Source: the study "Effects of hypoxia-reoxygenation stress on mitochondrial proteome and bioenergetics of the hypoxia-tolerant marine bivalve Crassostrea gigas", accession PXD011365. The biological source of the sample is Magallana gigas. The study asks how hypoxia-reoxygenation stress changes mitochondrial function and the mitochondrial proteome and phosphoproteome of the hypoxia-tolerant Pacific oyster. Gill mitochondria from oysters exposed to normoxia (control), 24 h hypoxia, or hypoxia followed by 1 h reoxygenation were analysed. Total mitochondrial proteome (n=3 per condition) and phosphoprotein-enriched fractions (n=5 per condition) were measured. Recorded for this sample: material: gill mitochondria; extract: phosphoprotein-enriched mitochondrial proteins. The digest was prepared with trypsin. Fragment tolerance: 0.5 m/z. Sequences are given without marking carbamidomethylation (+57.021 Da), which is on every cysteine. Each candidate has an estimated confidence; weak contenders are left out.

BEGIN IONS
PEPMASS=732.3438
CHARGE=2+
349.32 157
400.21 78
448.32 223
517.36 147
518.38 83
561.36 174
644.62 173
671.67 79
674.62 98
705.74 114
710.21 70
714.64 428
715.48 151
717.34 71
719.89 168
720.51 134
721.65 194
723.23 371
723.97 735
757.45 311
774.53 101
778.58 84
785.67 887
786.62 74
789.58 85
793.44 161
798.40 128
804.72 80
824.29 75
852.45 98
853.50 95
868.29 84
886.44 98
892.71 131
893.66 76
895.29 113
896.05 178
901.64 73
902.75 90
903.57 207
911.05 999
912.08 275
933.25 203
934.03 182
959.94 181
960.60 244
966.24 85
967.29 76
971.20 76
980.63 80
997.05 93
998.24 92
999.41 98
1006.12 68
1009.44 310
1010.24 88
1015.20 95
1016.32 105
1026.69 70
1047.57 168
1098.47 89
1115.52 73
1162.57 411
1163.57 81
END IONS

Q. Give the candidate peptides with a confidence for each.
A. {"WDDSGNDIIVMAK": 0.99}

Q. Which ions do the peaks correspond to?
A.
  349.32 y3
  400.21 b3-NH3
  448.32 y4
  561.36 y5
  674.62 y6
  723.23 precursor-H2O^2
  789.58 y7
  886.44 b8-NH3 or y8-NH3
  903.57 y8
  960.60 y9
  999.41 b9-NH3
  1047.57 y10
  1098.47 b10-NH3
  1115.52 b10
  1162.57 y11
  1163.57 y11+i

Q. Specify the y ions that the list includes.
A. y3, y4, y5, y6, y7, y8, y9, y10 and y11.